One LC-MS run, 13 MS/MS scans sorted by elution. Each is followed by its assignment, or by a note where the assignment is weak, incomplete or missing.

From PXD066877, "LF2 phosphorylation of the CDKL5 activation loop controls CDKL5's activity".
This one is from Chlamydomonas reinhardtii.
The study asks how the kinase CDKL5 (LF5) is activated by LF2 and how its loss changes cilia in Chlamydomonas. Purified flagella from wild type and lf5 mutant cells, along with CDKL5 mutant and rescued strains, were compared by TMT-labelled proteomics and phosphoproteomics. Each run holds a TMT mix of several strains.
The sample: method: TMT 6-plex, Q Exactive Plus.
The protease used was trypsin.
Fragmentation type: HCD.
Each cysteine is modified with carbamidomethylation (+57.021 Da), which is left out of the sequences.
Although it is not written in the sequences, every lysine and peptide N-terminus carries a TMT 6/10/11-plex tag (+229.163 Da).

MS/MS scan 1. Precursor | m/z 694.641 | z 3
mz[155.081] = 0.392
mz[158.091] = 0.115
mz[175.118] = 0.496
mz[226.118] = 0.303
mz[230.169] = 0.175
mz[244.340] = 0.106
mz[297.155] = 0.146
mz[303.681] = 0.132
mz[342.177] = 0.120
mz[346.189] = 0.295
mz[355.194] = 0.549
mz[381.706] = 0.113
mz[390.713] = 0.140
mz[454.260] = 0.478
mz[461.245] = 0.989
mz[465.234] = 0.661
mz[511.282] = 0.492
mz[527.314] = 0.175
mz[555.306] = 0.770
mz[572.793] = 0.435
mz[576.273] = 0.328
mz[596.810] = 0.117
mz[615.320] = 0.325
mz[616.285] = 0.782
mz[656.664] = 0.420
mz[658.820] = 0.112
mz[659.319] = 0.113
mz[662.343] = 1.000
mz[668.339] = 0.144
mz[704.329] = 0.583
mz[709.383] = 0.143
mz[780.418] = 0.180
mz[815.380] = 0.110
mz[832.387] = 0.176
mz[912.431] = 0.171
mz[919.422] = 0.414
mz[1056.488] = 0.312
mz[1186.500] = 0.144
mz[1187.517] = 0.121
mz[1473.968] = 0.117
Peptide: SHTPGASS[Phospho]ESGAGADAGSAR (confidence 50%); SHTPGAS[Phospho]SESGAGADAGSAR (confidence 45%)
These differ only in where the modification sits.
Ion assignments (best match): [(155.081, "int(PG)"), (158.091, "y1-NH3"), (175.118, "y1"), (226.118, "int(PGA)"), (230.169, "intact tag"), (346.189, "b5-H2O++"), (355.194, "b5++"), (381.706, "b6-H2O++"), (390.713, "b6++"), (454.260, "b2"), (461.245, "y5"), (527.314, "a3"), (555.306, "b3"), (576.273, "y6"), (704.329, "y8"), (709.383, "b5"), (780.418, "b6"), (832.387, "y10"), (919.422, "y11")]

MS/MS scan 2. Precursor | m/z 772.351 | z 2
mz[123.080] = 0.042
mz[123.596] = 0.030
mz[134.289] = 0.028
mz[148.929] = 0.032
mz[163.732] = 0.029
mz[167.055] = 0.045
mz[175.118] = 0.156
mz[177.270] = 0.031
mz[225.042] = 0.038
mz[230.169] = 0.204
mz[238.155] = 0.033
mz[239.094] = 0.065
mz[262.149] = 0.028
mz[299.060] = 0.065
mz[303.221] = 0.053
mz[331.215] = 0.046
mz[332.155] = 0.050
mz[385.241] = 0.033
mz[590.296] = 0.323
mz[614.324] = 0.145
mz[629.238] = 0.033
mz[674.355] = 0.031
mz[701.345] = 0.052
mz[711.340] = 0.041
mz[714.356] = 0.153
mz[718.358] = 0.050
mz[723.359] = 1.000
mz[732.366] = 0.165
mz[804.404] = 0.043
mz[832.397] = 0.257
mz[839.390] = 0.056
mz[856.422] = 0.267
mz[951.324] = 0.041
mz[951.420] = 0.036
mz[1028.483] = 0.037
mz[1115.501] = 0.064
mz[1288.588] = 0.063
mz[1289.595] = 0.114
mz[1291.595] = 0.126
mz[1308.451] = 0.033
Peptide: TSGDQNPS[Phospho]VSSR (confidence 75%); TSGDQNPSVS[Phospho]SR (confidence 20%)
These differ only in where the modification sits.
Ion assignments (best match): [(175.118, "y1"), (230.169, "intact tag"), (262.149, "y2"), (303.221, "a1"), (331.215, "b1"), (332.155, "y3-NH3"), (590.296, "b4"), (614.324, "y6-H3PO4"), (718.358, "b5"), (723.359, "p-H3PO4++"), (804.404, "a6"), (832.397, "b6"), (856.422, "y8-H3PO4"), (1028.483, "y10-H3PO4"), (1115.501, "y11-H3PO4")]

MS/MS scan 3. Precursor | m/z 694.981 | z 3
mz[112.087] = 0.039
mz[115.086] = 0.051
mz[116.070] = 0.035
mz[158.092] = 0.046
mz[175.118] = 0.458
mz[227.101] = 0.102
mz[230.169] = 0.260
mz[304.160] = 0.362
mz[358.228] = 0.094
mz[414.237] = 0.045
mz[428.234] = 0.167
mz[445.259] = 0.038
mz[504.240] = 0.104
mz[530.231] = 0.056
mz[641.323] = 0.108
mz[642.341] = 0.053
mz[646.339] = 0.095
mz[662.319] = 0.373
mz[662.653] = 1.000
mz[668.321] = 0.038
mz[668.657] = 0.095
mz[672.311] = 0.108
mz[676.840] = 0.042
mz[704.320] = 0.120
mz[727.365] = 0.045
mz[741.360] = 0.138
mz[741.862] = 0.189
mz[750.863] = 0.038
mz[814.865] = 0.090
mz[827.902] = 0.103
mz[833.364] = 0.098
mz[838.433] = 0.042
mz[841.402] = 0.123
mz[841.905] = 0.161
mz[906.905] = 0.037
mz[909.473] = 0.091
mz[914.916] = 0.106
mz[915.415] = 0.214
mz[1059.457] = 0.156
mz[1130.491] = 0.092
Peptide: QSQS[Phospho]GRAPEEAEAEER (confidence 95%)
Modified residues: phosphorylation on S4 | Elemental formula: C77[13C]4H133N25[15N]O36P | Monoisotopic mass: 2081.9218 Da | Bond coverage: 10 of 15 | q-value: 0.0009
Ion assignments: [(112.087, "immonium R-NH3"), (158.092, "y1-NH3"), (175.118, "y1"), (227.101, "int(PE)"), (230.169, "intact tag"), (304.160, "y2"), (358.228, "b1"), (428.234, "b2-NH3"), (445.259, "b2"), (504.240, "y4"), (530.231, "y9++"), (641.323, "b10-H3PO4++"), (642.341, "b4-H3PO4"), (662.319, "p-H3PO4+++"), (672.311, "y12++"), (676.840, "b11-H3PO4++"), (704.320, "y6"), (741.360, "b12-H3PO4++"), (741.862, "b12-H3PO4++ isotope"), (833.364, "y7"), (841.402, "b14-H3PO4++"), (841.905, "b14-H3PO4++ isotope"), (1059.457, "y9"), (1130.491, "y10")]

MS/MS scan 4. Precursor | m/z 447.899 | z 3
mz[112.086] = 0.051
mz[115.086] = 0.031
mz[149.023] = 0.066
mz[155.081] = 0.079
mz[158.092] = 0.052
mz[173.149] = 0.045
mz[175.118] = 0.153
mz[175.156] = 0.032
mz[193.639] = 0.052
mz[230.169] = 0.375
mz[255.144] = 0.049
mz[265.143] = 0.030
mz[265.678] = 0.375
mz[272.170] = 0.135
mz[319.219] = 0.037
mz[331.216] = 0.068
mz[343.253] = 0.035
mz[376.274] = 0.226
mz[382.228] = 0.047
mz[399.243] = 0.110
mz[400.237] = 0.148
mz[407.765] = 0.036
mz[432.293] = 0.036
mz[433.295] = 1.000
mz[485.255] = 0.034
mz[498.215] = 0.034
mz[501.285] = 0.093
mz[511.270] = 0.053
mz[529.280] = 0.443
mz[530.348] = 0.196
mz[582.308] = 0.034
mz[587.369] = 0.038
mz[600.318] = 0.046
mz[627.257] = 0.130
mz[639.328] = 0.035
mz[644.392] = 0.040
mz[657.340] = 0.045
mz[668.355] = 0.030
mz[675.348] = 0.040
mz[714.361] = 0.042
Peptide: TS[Phospho]EAGGPGK (confidence 98%)
Modified residues: phosphorylation on S2 | Elemental formula: C48[13C]8H95N12[15N]2O21P | Monoisotopic mass: 1340.6743 Da | Bond coverage: 8 of 8 | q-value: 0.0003
Ion assignments: [(155.081, "int(GP)"), (230.169, "intact tag"), (265.678, "y3++"), (331.216, "b1"), (376.274, "y1"), (400.237, "b2-H3PO4"), (433.295, "y2"), (498.215, "b2"), (529.280, "b3-H3PO4"), (530.348, "y3"), (587.369, "y4"), (600.318, "b4-H3PO4"), (627.257, "b3"), (644.392, "y5"), (657.340, "b5-H3PO4"), (714.361, "b6-H3PO4")]

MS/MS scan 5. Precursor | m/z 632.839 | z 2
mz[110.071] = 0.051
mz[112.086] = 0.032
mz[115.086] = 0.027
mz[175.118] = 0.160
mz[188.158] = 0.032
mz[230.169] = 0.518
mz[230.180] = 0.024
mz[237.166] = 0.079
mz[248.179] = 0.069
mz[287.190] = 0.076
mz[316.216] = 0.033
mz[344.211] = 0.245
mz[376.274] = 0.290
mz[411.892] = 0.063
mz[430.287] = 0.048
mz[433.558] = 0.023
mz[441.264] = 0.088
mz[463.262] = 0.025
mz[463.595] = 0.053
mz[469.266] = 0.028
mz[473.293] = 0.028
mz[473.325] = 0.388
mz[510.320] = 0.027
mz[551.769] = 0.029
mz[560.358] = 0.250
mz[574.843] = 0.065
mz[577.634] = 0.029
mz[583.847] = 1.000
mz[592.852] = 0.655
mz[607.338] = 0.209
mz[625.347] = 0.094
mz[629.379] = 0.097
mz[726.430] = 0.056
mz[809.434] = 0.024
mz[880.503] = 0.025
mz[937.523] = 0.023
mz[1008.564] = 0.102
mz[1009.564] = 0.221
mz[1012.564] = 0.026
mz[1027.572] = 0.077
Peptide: GGPPS[Phospho]PSK (confidence 95%); GGPPSPS[Phospho]K (confidence 5%)
These differ only in where the modification sits.
Modified residues: phosphorylation on S5 | Elemental formula: C47[13C]8H92N11[15N]2O18P | Monoisotopic mass: 1263.6630 Da | Bond coverage: 5 of 7
Ion assignments (best match): [(230.169, "intact tag"), (287.190, "b1"), (316.216, "a2"), (344.211, "b2"), (376.274, "y1"), (441.264, "b3"), (560.358, "y3"), (583.847, "p-H3PO4++"), (607.338, "b5-H3PO4"), (629.379, "y4-H3PO4"), (726.430, "y5-H3PO4"), (880.503, "y7-H3PO4")]

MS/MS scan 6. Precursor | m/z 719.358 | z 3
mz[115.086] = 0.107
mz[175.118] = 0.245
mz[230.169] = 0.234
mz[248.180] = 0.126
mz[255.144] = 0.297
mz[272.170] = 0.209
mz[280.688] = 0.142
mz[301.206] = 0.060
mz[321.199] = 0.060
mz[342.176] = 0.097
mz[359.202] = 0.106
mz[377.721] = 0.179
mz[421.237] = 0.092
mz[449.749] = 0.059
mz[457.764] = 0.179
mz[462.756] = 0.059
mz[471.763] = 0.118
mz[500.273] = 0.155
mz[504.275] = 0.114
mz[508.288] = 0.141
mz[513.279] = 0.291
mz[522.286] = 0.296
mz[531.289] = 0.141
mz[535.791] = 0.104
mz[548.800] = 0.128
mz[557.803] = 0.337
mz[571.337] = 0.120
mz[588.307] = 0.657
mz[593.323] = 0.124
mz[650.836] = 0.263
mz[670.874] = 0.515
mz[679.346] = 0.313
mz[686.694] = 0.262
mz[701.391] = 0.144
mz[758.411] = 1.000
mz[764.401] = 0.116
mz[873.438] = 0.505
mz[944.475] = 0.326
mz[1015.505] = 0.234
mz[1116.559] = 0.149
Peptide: RTTPS[Phospho]STTAADGLGATSPR (confidence 75%); RTT[Phospho]PSSTTAADGLGATSPR (confidence 15%); RTTPSS[Phospho]TTAADGLGATSPR (confidence 5%)
These differ only in where the modification sits.
Ion assignments (best match): [(175.118, "y1"), (230.169, "intact tag"), (255.144, "y2-NH3"), (272.170, "y2"), (342.176, "y3-NH3"), (359.202, "y3"), (377.721, "b5-H3PO4++"), (421.237, "b6-H3PO4++"), (471.763, "b7-H3PO4++"), (513.279, "y5-H2O"), (522.286, "b8-H3PO4++"), (531.289, "y5"), (557.803, "b9-H3PO4++"), (571.337, "b3-NH3"), (588.307, "y6"), (593.323, "b10-H3PO4++"), (650.836, "b11-H3PO4++"), (679.346, "b12-H3PO4++"), (686.694, "p-H3PO4+++"), (701.391, "y7"), (758.411, "y8"), (764.401, "b14-H3PO4++"), (873.438, "y9"), (944.475, "y10"), (1015.505, "y11"), (1116.559, "y12")]

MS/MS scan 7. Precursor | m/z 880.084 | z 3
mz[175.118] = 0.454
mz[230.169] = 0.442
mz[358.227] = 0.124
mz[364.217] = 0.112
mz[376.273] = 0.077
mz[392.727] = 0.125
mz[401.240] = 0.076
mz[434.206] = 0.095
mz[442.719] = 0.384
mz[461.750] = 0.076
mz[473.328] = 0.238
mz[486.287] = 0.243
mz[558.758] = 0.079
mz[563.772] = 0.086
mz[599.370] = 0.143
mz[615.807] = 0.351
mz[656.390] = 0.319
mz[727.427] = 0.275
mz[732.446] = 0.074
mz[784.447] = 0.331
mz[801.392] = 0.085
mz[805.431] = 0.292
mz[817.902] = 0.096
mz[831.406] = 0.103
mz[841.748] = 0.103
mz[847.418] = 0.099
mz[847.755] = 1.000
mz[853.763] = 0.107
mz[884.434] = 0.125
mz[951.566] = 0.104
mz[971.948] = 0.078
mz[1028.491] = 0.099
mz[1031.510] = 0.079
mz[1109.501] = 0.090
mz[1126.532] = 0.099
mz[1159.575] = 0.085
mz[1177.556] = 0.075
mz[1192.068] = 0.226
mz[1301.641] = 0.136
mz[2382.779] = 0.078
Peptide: QQLGAGCSQAALGGGAPGGEGS[Phospho]SRR (confidence 65%); QQLGAGCSQAALGGGAPGGEGSS[Phospho]RR (confidence 35%)
These differ only in where the modification sits.
Ion assignments (best match): [(175.118, "y1"), (230.169, "intact tag"), (358.227, "b1"), (442.719, "y9-H3PO4++"), (486.287, "b2"), (563.772, "y13-H3PO4++"), (599.370, "b3"), (656.390, "b4"), (727.427, "b5"), (784.447, "b6"), (847.418, "p-H3PO4+++"), (884.434, "y9-H3PO4"), (1031.510, "b8"), (1126.532, "y13-H3PO4"), (1159.575, "b9"), (1301.641, "b11")]

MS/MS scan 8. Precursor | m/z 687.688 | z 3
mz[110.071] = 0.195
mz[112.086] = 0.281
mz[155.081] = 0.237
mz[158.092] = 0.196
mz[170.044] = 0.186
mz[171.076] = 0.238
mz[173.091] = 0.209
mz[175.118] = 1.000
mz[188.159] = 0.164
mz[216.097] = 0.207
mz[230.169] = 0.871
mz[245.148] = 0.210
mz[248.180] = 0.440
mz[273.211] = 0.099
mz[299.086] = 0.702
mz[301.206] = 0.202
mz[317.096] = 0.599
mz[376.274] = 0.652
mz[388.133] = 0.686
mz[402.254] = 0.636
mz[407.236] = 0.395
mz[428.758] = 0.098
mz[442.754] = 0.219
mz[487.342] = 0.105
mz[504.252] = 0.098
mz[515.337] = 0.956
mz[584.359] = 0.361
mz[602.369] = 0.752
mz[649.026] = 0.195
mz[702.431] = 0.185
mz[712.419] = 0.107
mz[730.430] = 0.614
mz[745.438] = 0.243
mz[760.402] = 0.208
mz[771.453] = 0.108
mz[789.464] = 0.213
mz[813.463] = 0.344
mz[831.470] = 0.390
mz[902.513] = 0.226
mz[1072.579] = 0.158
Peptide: ATLSQTATSLTST[Phospho]TGRR (confidence 30%); ATLSQTATSLTS[Phospho]TTGRR (confidence 30%); ATLSQTATSLT[Phospho]STTGRR (confidence 20%); ATLSQTATSLTSTT[Phospho]GRR (confidence 10%)
These differ only in where the modification sits.
Ion assignments (best match): [(112.086, "immonium R-NH3"), (155.081, "int(TA-H2O)"), (158.092, "y1-NH3"), (173.091, "int(TA)"), (175.118, "y1"), (216.097, "int(SQ)"), (230.169, "intact tag"), (245.148, "y4++"), (273.211, "a1"), (301.206, "b1"), (402.254, "b2"), (487.342, "a3"), (515.337, "b3"), (584.359, "b4-H2O"), (602.369, "b4"), (702.431, "a5"), (712.419, "b5-H2O"), (730.430, "b5"), (760.402, "y7-H3PO4"), (813.463, "b6-H2O"), (831.470, "b6"), (902.513, "b7"), (1072.579, "b9-H2O")]

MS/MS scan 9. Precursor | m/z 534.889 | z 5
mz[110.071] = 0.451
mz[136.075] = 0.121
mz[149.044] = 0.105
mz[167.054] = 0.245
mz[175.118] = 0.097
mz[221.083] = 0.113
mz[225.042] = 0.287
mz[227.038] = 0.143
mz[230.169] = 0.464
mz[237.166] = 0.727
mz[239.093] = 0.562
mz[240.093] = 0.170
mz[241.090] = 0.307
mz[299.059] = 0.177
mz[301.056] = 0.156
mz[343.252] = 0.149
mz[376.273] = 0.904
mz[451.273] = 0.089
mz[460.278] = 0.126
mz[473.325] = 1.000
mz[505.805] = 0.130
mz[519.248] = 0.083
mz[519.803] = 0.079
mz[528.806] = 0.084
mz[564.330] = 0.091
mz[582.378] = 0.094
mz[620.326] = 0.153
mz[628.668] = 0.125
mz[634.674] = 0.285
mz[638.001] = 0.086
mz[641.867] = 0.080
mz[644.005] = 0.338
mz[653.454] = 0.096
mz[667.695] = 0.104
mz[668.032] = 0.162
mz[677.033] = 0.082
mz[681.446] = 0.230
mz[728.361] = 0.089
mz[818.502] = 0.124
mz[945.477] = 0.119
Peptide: LIGS[Phospho]VHTHAYEERPGAVAPK (confidence 98%)
Modified residues: phosphorylation on S4 | Elemental formula: C111[13C]8H191N30[15N]2O35P | Monoisotopic mass: 2669.4096 Da | Bond coverage: 4 of 19 | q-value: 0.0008
Ion assignments: [(110.071, "immonium H"), (136.075, "immonium Y"), (230.169, "intact tag"), (237.166, "y2++"), (343.252, "b1"), (376.273, "y1"), (460.278, "b7-H3PO4++"), (473.325, "y2"), (528.806, "b8-H3PO4++"), (564.330, "b9-H3PO4++"), (582.378, "b4-H3PO4"), (641.867, "y10++"), (681.446, "b5-H3PO4"), (818.502, "b6-H3PO4")]

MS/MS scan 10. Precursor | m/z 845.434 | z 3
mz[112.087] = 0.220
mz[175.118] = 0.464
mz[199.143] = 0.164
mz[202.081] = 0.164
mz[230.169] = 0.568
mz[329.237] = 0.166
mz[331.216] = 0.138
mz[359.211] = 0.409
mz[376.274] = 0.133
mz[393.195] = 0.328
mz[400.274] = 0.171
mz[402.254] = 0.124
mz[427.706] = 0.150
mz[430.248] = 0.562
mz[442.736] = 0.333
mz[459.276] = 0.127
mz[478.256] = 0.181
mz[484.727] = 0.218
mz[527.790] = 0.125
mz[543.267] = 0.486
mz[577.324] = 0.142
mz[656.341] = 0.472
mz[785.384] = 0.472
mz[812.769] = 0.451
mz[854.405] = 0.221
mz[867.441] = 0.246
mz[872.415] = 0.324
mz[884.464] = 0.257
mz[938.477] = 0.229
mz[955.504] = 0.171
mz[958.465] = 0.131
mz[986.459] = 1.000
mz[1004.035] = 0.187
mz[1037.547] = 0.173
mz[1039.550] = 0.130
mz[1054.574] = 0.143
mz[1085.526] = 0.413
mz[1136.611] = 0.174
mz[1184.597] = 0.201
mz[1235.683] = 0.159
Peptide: EAPEESNVVVVVAPASRTQS[Phospho]R (confidence 40%); EAPEESNVVVVVAPAS[Phospho]RTQSR (confidence 30%); EAPEESNVVVVVAPASRT[Phospho]QSR (confidence 25%)
These differ only in where the modification sits.
Ion assignments (best match): [(112.087, "immonium R-NH3"), (175.118, "y1"), (199.143, "int(VV)"), (202.081, "int(SN)"), (230.169, "intact tag"), (331.216, "a1"), (359.211, "b1"), (402.254, "a2"), (430.248, "b2"), (442.736, "y8-H3PO4++"), (478.256, "y9-H3PO4++"), (527.790, "y10-H3PO4++"), (577.324, "y11-H3PO4++"), (656.341, "b4"), (785.384, "b5"), (812.769, "p-H3PO4+++"), (854.405, "b6-H2O"), (872.415, "b6"), (884.464, "y8-H3PO4"), (955.504, "y9-H3PO4"), (958.465, "a7"), (986.459, "b7"), (1004.035, "y19-H3PO4++"), (1039.550, "y20-H3PO4++"), (1054.574, "y10-H3PO4"), (1085.526, "b8"), (1184.597, "b9")]

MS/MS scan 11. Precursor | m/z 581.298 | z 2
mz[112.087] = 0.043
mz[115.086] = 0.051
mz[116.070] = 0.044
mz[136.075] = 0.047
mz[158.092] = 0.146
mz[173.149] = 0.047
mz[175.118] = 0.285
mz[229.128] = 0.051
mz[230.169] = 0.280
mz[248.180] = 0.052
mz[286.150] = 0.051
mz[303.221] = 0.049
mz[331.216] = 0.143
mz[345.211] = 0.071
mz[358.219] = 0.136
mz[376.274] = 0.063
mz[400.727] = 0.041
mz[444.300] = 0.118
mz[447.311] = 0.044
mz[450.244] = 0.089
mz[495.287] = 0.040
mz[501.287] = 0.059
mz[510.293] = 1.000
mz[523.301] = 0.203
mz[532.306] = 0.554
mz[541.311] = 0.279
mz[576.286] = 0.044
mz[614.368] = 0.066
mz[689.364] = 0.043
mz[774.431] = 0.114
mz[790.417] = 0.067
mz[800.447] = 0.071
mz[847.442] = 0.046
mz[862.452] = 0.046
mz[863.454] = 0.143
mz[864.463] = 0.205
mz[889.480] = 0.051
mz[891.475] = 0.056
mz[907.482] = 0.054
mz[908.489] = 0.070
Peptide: TLTS[Phospho]FGAR (confidence 70%); TLT[Phospho]SFGAR (confidence 30%)
These differ only in where the modification sits.
Ion assignments (best match): [(112.087, "immonium R-NH3"), (158.092, "y1-NH3"), (175.118, "y1"), (229.128, "y2-NH3"), (230.169, "intact tag"), (286.150, "y3-NH3"), (303.221, "a1"), (331.216, "b1"), (444.300, "b2"), (450.244, "y4"), (532.306, "p-H3PO4++"), (614.368, "b4-H3PO4")]

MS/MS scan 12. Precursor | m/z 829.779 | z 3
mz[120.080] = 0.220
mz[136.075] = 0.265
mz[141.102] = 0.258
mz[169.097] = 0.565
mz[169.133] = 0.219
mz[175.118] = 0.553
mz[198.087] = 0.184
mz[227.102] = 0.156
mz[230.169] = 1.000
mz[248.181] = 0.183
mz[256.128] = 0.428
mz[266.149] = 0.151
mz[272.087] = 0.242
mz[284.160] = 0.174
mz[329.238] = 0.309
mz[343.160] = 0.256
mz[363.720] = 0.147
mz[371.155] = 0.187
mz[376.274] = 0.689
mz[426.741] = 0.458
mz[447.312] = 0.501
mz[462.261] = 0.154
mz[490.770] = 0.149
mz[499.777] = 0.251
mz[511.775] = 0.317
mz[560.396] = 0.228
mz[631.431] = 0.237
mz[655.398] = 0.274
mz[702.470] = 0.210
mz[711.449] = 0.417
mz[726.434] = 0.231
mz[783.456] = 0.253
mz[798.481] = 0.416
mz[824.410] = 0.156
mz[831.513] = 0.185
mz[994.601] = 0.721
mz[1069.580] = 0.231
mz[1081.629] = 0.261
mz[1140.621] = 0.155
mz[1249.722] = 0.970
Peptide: VLS[Phospho]SGAGSAGAAPASPVSPALLAAR (confidence 50%); VLSS[Phospho]GAGSAGAAPASPVSPALLAAR (confidence 40%)
These differ only in where the modification sits.
Ion assignments (best match): [(175.118, "y1"), (230.169, "intact tag"), (256.128, "int(PAS)"), (266.149, "int(SPV-H2O)"), (284.160, "int(SPV)"), (329.238, "b1"), (655.398, "b5-H3PO4"), (711.449, "y7"), (726.434, "b6-H3PO4"), (783.456, "b7-H3PO4"), (798.481, "y8"), (824.410, "b6"), (994.601, "y10"), (1069.580, "b11-H3PO4"), (1081.629, "y11"), (1140.621, "b12-H3PO4"), (1249.722, "y13")]

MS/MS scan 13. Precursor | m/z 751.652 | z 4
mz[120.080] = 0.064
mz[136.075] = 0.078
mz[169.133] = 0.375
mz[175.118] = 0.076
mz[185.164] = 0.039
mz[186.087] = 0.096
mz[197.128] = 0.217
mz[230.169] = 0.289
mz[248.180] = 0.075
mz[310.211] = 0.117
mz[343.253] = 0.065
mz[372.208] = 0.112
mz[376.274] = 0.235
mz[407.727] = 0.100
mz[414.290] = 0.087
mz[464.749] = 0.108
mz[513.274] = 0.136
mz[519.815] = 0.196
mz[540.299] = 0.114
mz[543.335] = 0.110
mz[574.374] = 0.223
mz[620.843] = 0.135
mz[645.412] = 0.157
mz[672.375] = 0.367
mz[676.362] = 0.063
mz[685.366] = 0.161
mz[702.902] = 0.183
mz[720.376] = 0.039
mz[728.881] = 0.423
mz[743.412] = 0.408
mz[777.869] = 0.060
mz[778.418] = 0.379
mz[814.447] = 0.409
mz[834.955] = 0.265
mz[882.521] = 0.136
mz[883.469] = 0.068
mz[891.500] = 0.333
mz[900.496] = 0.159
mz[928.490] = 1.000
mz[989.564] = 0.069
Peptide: LAEEAANPVLLVSESDRPGT[Phospho]APTK (confidence 95%)
Modified residues: phosphorylation on T20 | Elemental formula: C122[13C]8H218N31[15N]2O45P | Monoisotopic mass: 3002.5731 Da | Bond coverage: 11 of 23
Ion assignments: [(169.133, "int(PV-CO)"), (186.087, "int(AN)"), (197.128, "int(PV)"), (230.169, "intact tag"), (310.211, "int(PVL)"), (343.253, "b1"), (376.274, "y1"), (414.290, "b2"), (519.815, "y8-H3PO4++"), (543.335, "b3"), (574.374, "y3"), (620.843, "y10-H3PO4++"), (645.412, "y4"), (672.375, "b4"), (685.366, "y11-H3PO4++"), (728.881, "y12-H3PO4++"), (743.412, "b5"), (777.869, "y12++"), (778.418, "y13-H3PO4++"), (814.447, "b6"), (834.955, "y14-H3PO4++"), (882.521, "y7-H3PO4"), (891.500, "y15-H3PO4++"), (900.496, "a7"), (928.490, "b7"), (989.564, "y17-H3PO4++")]